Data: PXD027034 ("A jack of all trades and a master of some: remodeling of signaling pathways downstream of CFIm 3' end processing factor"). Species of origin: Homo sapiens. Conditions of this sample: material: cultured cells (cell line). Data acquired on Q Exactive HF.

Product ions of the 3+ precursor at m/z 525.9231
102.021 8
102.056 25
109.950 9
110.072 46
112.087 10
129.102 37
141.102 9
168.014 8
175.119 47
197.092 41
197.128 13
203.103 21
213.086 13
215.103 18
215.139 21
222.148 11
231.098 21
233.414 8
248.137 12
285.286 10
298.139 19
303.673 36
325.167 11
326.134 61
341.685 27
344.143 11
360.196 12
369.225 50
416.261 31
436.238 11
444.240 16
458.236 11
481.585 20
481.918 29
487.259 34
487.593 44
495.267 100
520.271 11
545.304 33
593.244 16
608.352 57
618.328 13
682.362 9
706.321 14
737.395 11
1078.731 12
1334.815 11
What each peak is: none made
Peptide matches: no reliable match